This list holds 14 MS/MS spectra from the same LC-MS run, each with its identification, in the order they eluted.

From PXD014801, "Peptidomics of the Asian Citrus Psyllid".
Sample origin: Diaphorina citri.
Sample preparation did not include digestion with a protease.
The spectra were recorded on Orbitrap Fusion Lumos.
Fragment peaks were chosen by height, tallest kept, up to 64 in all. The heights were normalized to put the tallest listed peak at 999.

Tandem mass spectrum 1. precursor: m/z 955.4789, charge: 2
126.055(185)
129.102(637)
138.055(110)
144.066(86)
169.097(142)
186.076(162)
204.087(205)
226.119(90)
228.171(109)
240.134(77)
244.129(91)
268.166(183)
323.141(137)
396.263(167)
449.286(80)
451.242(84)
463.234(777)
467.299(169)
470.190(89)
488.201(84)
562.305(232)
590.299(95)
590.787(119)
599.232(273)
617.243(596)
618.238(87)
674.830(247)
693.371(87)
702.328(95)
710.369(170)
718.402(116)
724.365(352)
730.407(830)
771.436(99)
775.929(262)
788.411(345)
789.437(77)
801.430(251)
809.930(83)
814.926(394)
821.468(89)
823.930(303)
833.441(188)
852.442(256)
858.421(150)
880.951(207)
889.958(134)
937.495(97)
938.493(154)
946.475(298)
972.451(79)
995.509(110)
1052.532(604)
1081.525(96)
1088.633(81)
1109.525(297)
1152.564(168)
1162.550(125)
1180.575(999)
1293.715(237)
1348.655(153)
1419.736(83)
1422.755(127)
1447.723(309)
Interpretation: (ac)-SDDKELKGGHAPAVKAGGM
Probability correct: 0.99
Lower-ranked matches: nothing close
Mods: acetylation on the N-terminus | Chemical formula: C80H132N24O28S | Precursor error: +3.6 ppm | Explained intensity: 62% | Protein match: Death-associated protein 1 (LOC103518836, A0A1S3DJB6) | Position in protein: 2-20 | Taxon: Diaphorina citri | Stretches of unproven order: S1-D2, L6-K7, P12-A13
Marked peaks: y5 (463.234), y6 (562.305), y9 (801.430), y10 (938.493), y11 (995.509), y12 (1052.532), y14 (1293.715), y15 (1422.755), y16++ (775.929), y17++ (833.441), b4 (488.201), b5 (617.243), b7 (858.421), b10 (1109.525), b11++ (590.787), b13 (1348.655), b13++ (674.830), b14 (1447.723), b14++ (724.365), b15++ (788.411), b16++ (823.930), b17++ (852.442), b18++ (880.951), b4-H2O (470.190), b5-H2O (599.232), b11-H2O (1162.550), b16-H2O++ (814.926), a10 (1081.525), parent-H2O++ (946.475), internal-AP (169.097), internal-VK (228.171), internal-APA (240.134), internal-DK (244.129), internal-PAV (268.166), internal-PAVK (396.263), internal-PAVKA (467.299)

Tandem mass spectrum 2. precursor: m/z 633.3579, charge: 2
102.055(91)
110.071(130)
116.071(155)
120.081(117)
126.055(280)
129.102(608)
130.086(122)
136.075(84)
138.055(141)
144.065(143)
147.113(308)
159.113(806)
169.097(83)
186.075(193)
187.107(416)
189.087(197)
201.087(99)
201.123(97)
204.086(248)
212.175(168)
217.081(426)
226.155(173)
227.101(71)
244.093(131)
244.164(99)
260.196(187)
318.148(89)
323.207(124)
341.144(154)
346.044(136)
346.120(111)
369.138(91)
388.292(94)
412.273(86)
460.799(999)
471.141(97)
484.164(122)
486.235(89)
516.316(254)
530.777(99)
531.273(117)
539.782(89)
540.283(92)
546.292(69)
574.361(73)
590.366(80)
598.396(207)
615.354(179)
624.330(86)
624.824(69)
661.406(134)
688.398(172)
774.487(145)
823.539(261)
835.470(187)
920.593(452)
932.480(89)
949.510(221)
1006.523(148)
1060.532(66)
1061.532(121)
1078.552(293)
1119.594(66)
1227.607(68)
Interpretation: SEEPPKPAVALK
Probability correct: 0.99
Lower-ranked matches: nothing close
Mods: none | Chemical formula: C57H96N14O18 | Precursor error: -1.1 ppm | Explained intensity: 41% | Protein match: MICOS complex subunit (LOC103505869, A0A1S3CV66) | Position in protein: 214-225 | Taxon: Diaphorina citri | Stretches of unproven order: S1-E2, P5-K6, P7-A10
Marked peaks: y1 (147.113), y2 (260.196), y6 (598.396), y8 (823.539), y8++ (412.273), y9 (920.593), y9++ (460.799), b2 (217.081), b3 (346.120), b10 (1006.523), b11 (1119.594), y1-H2O (129.102), y1-NH3 (130.086), y10-H2O++ (516.316), a2 (189.087), internal-PPK (323.207), internal-PPKPAV (590.366), imm E (102.055)

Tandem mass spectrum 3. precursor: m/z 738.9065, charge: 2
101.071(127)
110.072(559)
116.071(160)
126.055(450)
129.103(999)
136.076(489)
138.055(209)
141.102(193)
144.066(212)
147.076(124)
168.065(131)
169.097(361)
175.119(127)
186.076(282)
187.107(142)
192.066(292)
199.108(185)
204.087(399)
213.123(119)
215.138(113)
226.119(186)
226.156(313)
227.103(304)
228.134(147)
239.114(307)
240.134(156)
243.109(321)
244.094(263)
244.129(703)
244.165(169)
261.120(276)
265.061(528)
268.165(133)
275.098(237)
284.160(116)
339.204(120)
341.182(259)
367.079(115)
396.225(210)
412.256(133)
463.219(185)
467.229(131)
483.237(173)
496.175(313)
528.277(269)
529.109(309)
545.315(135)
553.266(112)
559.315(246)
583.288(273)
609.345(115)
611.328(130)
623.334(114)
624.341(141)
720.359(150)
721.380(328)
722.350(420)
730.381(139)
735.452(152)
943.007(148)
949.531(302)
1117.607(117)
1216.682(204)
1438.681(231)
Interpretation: HTMIKPIGAPAVQN
Probability correct: 0.90
Lower-ranked matches: nothing close
Mods: none | Chemical formula: C65H109N19O18S | Precursor error: +4.5 ppm | Explained intensity: 22% | Protein match: Uncharacterized protein LOC103521477 (LOC103521477, A0A1S3DMH1) | Position in protein: 3-16 | Taxon: Diaphorina citri | Stretches of unproven order: H1-T2, M3-I4, P6-A9, P10-A11, Q13-N14
Marked peaks: y2 (261.120), y5 (528.277), b2 (239.114), b4 (483.237), b5 (611.328), b9 (949.531), b11 (1117.607), b11++ (559.315), b12 (1216.682), y2-H2O (243.109), y2-NH3 (244.094), parent-NH3++ (730.381), imm Q (101.071), imm H (110.072)

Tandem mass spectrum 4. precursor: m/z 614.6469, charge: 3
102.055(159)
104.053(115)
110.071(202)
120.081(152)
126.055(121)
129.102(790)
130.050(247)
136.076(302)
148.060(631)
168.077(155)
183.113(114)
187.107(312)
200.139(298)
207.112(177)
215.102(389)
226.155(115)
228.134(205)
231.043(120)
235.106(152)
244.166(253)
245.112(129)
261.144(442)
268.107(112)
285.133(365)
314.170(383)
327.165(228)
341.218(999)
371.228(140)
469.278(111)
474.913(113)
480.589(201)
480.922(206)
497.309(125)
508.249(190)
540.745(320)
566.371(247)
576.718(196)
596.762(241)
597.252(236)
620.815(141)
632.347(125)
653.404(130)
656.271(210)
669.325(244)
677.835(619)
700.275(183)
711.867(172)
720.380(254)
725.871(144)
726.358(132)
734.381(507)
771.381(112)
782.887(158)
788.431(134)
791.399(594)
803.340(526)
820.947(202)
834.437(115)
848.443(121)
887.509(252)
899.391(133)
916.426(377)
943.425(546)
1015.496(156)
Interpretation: (pyro)-QTKKYTTKYDNINLE
Probability correct: 0.99
Lower-ranked matches: nothing close
Mods: cyclisation to pyroglutamate on the N-terminus | Chemical formula: C82H128N20O28 | Precursor error: -1.0 ppm | Explained intensity: 34% | Protein match: Chemosensory protein 4 (CSP4, A0A7T3R153) | Position in protein: 44-58 | Taxon: Diaphorina citri | Stretches of unproven order: Q1-K4, K8-D10
Marked peaks: y1 (148.060), y2 (261.144), b4 (469.278), b5 (632.347), b7 (834.437), b10++ (620.815), b11++ (677.835), b12++ (734.381), b13++ (791.399), y1-H2O (130.050), b11-NH3++ (669.325), b12-NH3++ (725.871), b13-NH3++ (782.887), internal-INL (341.218), imm E (102.055), imm Y (136.076)

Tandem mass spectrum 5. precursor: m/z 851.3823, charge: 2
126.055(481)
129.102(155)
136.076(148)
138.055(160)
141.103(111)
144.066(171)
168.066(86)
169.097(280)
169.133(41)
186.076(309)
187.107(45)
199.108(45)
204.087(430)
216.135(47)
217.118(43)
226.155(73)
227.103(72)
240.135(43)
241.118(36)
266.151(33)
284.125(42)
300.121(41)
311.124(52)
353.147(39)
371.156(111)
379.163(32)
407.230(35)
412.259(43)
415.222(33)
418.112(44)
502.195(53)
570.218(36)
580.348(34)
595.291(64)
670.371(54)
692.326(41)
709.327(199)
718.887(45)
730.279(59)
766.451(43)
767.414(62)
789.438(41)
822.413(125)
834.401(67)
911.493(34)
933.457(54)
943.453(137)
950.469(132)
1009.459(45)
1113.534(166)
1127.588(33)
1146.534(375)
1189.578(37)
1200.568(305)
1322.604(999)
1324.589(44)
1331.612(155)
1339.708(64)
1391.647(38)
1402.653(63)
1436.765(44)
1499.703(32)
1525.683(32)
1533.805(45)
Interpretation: SDPAMSYQIGRNAYE
Probability correct: 0.99
Lower-ranked matches: nothing close
Mods: none | Chemical formula: C72H108N20O26S | Precursor error: +2.1 ppm | Explained intensity: 25% | Stretches of unproven order: S1-D2, G10-A13, Y14-E15
Marked peaks: y2 (311.124), y6 (709.327), y7 (822.413), y8 (950.469), y9 (1113.534), y10 (1200.568), y11 (1331.612), y12 (1402.653), y13 (1499.703), b3 (300.121), b4 (371.156), b5 (502.195), b13 (1391.647), y8-NH3 (933.457), b4-H2O (353.147), internal-DPA (284.125), internal-SYQ (379.163), imm Y (136.076)

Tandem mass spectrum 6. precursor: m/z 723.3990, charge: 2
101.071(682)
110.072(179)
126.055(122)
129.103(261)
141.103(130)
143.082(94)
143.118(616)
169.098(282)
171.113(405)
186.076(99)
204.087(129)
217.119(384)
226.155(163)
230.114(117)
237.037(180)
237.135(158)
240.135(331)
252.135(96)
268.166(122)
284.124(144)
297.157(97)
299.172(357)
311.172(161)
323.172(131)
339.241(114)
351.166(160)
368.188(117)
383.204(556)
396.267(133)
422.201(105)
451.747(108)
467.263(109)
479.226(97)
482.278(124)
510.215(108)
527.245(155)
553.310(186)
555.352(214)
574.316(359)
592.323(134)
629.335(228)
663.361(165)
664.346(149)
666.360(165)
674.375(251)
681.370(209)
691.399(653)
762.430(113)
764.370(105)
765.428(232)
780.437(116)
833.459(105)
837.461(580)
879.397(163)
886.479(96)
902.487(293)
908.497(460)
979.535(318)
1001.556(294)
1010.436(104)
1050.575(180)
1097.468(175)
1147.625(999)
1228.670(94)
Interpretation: GIQPAAAGVQAVHVQ
Probability correct: 0.99
Lower-ranked matches: nothing close
Mods: none | Chemical formula: C63H104N20O19 | Precursor error: +3.3 ppm | Explained intensity: 57% | Protein match: Polyadenylate-binding protein 4 (LOC103511827, A0A1S3D5F4) | Position in protein: 202-216 | Taxon: Diaphorina citri | Stretches of unproven order: G1-I2, H13-Q15
Marked peaks: y3 (383.204), y4 (482.278), y5 (553.310), y6 (681.370), y7 (780.437), y8 (837.461), y9 (908.497), y10 (979.535), y11 (1050.575), y12 (1147.625), y12++ (574.316), b2 (171.113), b3 (299.172), b5 (467.263), b8 (666.360), b9 (765.428), y6-NH3 (664.346), a2 (143.118), internal-PA-CO (141.103), internal-AA (143.082), internal-PA (169.098), internal-VH (237.135), internal-PAA (240.135), internal-QPA (297.157), internal-PAAA (311.172), imm Q (101.071), imm H (110.072)

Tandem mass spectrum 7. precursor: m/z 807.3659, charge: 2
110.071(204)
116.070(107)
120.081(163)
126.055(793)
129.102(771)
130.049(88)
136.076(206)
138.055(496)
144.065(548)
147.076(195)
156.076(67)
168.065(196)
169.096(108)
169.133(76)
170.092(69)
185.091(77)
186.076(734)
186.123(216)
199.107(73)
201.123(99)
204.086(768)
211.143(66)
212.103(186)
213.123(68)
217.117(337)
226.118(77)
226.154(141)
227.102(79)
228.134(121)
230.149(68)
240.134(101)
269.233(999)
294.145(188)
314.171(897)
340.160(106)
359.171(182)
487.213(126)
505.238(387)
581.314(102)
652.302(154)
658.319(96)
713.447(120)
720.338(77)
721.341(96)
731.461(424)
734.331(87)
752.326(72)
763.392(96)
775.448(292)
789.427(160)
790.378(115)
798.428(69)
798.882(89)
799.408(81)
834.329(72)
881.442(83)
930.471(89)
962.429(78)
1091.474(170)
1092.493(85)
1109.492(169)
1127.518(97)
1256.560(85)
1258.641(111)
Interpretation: GDGKEDMTKFPNFQ
Probability correct: 0.99
Lower-ranked matches: nothing close
Mods: none | Chemical formula: C70H104N18O24S | Precursor error: -1.2 ppm | Explained intensity: 18% | Protein match: ATP synthase-coupling factor 6, mitochondrial (LOC103507338, A0A1S3CXW6) | Position in protein: 80-93 | Taxon: Diaphorina citri | Stretches of unproven order: G1-D2, G3-K4, D6-M7, P11-N12
Marked peaks: y1 (147.076), y2 (294.145), y4 (505.238), y5 (652.302), y7 (881.442), y9 (1127.518), y10 (1256.560), y12++ (721.341), b5 (487.213), b8 (834.329), b9 (962.429), b10 (1109.492), b13++ (734.331), y1-NH3 (130.049), b4-H2O (340.160), b10-H2O (1091.474), imm F (120.081)

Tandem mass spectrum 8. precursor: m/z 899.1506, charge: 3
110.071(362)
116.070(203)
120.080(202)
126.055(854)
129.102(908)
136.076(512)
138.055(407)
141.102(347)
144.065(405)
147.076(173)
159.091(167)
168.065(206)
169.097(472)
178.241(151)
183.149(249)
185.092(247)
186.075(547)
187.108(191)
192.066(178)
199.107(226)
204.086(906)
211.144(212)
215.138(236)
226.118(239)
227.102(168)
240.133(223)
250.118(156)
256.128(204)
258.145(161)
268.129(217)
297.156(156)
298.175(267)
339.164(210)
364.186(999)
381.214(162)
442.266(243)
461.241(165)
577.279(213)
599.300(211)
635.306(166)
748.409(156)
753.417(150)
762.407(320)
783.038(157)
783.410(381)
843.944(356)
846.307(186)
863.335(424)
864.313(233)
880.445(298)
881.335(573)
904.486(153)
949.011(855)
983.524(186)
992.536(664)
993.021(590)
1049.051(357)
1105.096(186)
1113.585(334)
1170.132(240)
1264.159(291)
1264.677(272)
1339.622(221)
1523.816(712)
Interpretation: APSTLELSPIYPSDKLRLHKETEA
Probability correct: 0.90
Lower-ranked matches: nothing close
Mods: none | Chemical formula: C120H195N31O39 | Precursor error: +2.6 ppm | Explained intensity: 36% | Protein match: Innexin (LOC103507053, A0A1S3CXD3) | Position in protein: 370-393 | Taxon: Diaphorina citri | Stretches of unproven order: A1-P2, P9-I10, P12-L16, R17-H19, K20-A24
Marked peaks: y5 (577.279), y8 (983.524), y13 (1523.816), y13++ (762.407), y14++ (843.944), y16++ (949.011), y17++ (992.536), y18++ (1049.051), y19++ (1113.585), y20++ (1170.132), y22++ (1264.159), b2 (169.097), b3 (256.128), b6 (599.300), y13-H2O++ (753.417), b4-H2O (339.164), a2 (141.102), internal-LSP (298.175), internal-SPIY (461.241), imm H (110.071), imm Y (136.076)

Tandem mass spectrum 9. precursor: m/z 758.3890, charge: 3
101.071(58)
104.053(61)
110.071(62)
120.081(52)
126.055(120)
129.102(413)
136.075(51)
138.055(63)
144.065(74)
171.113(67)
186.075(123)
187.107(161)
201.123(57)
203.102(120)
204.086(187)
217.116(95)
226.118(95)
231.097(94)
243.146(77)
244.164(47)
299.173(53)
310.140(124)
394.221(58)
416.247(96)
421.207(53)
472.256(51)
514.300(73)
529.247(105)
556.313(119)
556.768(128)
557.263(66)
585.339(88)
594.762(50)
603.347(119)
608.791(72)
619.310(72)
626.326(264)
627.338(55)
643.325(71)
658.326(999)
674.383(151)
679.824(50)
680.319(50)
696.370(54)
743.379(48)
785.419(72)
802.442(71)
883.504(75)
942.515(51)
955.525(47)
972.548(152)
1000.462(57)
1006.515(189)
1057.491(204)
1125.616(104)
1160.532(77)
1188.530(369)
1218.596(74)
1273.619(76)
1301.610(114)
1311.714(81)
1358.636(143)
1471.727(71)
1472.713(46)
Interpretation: TEDQLRAGEGMIGLQAGTNKLA
Probability correct: 0.90
Lower-ranked matches: nothing close
Mods: none | Chemical formula: C94H161N29O34S | Precursor error: -1.3 ppm | Explained intensity: 33% | Stretches of unproven order: T1-E2, D3-E9, G17-A22
Marked peaks: y6 (603.347), y7 (674.383), y8 (802.442), y10 (972.548), b2 (231.097), b9 (1000.462), b10 (1057.491), b10++ (529.247), b11 (1188.530), b11++ (594.762), b12 (1301.610), b13 (1358.636), b13++ (679.824), b14 (1471.727), y6-H2O (585.339), y8-NH3 (785.419), y10-NH3 (955.525), a2 (203.102), a11 (1160.532), a12 (1273.619), internal-GLQ (299.173), imm Q (101.071), imm M (104.053)

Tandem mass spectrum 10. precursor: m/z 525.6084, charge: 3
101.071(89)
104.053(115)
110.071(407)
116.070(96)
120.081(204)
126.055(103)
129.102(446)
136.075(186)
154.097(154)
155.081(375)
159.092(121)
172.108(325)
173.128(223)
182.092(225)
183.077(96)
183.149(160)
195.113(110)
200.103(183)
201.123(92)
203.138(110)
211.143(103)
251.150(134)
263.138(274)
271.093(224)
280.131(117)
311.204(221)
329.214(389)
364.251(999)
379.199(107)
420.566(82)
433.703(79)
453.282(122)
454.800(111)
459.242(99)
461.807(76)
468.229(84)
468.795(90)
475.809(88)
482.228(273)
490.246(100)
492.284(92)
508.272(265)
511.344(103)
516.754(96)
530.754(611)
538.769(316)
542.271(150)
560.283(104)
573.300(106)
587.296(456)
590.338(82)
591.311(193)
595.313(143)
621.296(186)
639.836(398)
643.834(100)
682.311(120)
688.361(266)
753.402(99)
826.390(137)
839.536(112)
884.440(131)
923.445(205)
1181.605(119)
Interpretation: QAPPPSIMYHHLLA
Probability correct: 0.99
Lower-ranked matches: nothing close
Mods: none | Chemical formula: C73H111N19O18S | Precursor error: -2.6 ppm | Explained intensity: 32% | Protein match: Leucine-rich repeat extensin-like protein 2 (LOC113470493, A0A3Q0JCV9) | Position in protein: 83-96 | Taxon: Diaphorina citri | Stretches of unproven order: Q1-A2, P5-I7, H11-L12, L13-A14
Marked peaks: y2 (203.138), y4 (453.282), y5 (590.338), y6 (753.402), y7 (884.440), y10 (1181.605), y10++ (591.311), y11++ (639.836), y12++ (688.361), y12+++ (459.242), b2 (200.103), b2-H2O (182.092), b2-NH3 (183.077), b3-NH3 (280.131), b6-H2O (560.283), b11-H2O++ (621.296), a1 (101.071), a2 (172.108), internal-PPPS (379.199), internal-PPPSI (492.284), imm M (104.053), imm H (110.071), imm Y (136.075)

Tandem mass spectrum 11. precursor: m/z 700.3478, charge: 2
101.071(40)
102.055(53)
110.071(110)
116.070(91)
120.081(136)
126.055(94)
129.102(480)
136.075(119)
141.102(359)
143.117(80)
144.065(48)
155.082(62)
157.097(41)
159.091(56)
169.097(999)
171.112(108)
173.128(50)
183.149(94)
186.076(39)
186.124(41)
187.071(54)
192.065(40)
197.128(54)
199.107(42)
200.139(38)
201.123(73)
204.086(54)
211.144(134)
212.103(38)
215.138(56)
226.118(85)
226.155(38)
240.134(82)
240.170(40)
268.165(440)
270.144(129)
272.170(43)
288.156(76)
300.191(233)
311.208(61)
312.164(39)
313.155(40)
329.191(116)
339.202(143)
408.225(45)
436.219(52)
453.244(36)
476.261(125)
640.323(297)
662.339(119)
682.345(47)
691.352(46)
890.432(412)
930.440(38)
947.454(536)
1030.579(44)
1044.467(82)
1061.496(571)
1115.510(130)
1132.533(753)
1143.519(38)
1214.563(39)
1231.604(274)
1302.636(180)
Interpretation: PAVANGPMWFGPR
Probability correct: 0.99
Lower-ranked matches: nothing close
Mods: none | Chemical formula: C65H94N18O15S | Precursor error: -4.0 ppm | Explained intensity: 65% | Stretches of unproven order: P7-M8, P12-R13
Marked peaks: y2 (272.170), y3 (329.191), y4 (476.261), y5 (662.339), y7 (890.432), y8 (947.454), y9 (1061.496), y10 (1132.533), y11 (1231.604), y12 (1302.636), b2 (169.097), b3 (268.165), b4 (339.202), b5 (453.244), y3-NH3 (312.164), y9-NH3 (1044.467), y10-NH3 (1115.510), b5-NH3 (436.219), a2 (141.102), a3 (240.170), a4 (311.208), internal-AV-CO (143.117), internal-GP (155.082), internal-AV (171.112), imm F (120.081), imm W (159.091)

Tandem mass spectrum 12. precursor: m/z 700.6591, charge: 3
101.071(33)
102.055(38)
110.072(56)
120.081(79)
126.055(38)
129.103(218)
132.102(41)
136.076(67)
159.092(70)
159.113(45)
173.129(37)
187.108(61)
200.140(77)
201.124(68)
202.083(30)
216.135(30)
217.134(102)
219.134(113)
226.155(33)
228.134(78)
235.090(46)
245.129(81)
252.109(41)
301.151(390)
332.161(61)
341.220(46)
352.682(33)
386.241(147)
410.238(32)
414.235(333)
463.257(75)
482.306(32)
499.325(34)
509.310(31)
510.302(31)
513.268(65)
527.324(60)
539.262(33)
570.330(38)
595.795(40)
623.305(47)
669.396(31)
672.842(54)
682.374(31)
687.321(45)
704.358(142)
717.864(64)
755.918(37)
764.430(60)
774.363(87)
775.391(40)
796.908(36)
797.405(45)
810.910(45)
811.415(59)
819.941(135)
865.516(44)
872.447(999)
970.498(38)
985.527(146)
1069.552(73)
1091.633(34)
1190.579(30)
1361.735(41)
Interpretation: NHFYQHIHLPFWMNSE
Probability correct: 0.90
Lower-ranked matches: nothing close
Mods: none | Chemical formula: C99H130N26O24S | Precursor error: +3.9 ppm | Explained intensity: 13% | Protein match: Allergen Cr-PI (LOC103514781, A0A1S4EI64) | Position in protein: 232-247 | Taxon: Diaphorina citri | Stretches of unproven order: N1-H2, F3-H8, P10-F11, M13-N14, S15-E16
Marked peaks: y2 (235.090), b2 (252.109), b8++ (539.262), b9 (1190.579), b9++ (595.795), b11++ (717.864), b12++ (810.910), imm Q (101.071), imm E (102.055), imm H (110.072), imm F (120.081), imm Y (136.076), imm W (159.092), b12++ 13C (811.415)

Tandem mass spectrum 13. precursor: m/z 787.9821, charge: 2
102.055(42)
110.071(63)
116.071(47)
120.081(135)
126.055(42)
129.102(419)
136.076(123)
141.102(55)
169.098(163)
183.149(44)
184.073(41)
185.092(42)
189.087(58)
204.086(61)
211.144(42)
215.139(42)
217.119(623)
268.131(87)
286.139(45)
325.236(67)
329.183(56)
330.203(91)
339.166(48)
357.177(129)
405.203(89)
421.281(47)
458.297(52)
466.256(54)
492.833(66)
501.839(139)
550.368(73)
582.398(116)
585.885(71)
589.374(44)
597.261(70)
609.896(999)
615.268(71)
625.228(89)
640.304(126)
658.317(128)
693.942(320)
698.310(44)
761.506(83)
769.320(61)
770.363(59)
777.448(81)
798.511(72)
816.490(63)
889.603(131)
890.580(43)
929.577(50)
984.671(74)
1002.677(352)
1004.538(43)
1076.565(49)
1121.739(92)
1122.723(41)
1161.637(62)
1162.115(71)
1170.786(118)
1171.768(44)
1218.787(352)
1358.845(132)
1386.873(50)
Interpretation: TSPAPPLIGGLIKLPT
Probability correct: 0.99
Lower-ranked matches: nothing close
Mods: none | Chemical formula: C74H127N17O20 | Precursor error: +3.4 ppm | Explained intensity: 52% | Protein match: Telomerase-binding protein EST1A (LOC103517226, A0A3Q0JDX9) | Position in protein: 105-120 | Taxon: Diaphorina citri | Stretches of unproven order: T1-S2, P6-I8, G9-I12, P15-T16
Marked peaks: y2 (217.119), y3 (330.203), y4 (458.297), y8 (798.511), y11 (1121.739), y12 (1218.787), y12++ (609.896), y14 (1386.873), y14++ (693.942), b2 (189.087), b3 (286.139), b4 (357.177), b8 (777.448), b14 (1358.845), y1-H2O (102.055), b3-H2O (268.131), b4-H2O (339.166), a4 (329.183), internal-PA-CO (141.102), internal-PA (169.098), internal-PL-CO (183.149), internal-SP (185.092), internal-PL (211.144), internal-PPLI (421.281), internal-PAPPLI (589.374)

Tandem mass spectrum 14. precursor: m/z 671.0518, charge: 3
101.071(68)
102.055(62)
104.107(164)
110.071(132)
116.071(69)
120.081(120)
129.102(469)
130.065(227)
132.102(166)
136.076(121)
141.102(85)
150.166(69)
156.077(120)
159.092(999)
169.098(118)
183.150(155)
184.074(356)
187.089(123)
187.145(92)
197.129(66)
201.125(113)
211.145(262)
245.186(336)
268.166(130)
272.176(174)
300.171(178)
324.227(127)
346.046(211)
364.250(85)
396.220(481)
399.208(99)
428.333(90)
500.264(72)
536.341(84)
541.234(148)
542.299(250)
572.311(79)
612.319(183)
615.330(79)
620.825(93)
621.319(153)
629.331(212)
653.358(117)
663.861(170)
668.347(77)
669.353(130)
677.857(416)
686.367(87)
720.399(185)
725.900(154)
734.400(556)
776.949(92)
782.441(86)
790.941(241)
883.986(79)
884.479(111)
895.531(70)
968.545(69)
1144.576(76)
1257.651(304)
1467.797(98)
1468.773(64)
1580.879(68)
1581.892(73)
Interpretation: APVMTSVKESNLPIIWLL
Probability correct: 0.99
Lower-ranked matches: nothing close
Mods: none | Chemical formula: C94H155N21O25S | Precursor error: +5.6 ppm | Explained intensity: 50% | Protein match: Adenylate kinase isoenzyme 1-like (LOC103505531, A0A3Q0IKF1) | Position in protein: 40-57 | Taxon: Diaphorina citri | Stretches of unproven order: A1-P2, T5-N11
Marked peaks: y1 (132.102), y2 (245.186), b2 (169.098), b3 (268.166), b4 (399.208), b11 (1144.576), b12 (1257.651), b12++ (629.331), b13++ (677.857), b14 (1467.797), b14++ (734.400), b15 (1580.879), b15++ (790.941), b16++ (883.986), b7-H2O (668.347), b12-NH3++ (620.825), b13-NH3++ (669.353), a2 (141.102), internal-LP-CO (183.150), internal-PV (197.129), internal-LP (211.145), internal-IW-CO (272.176), internal-IW (300.171), internal-LPI (324.227), imm E (102.055), imm W (159.092), b15 13C (1581.892)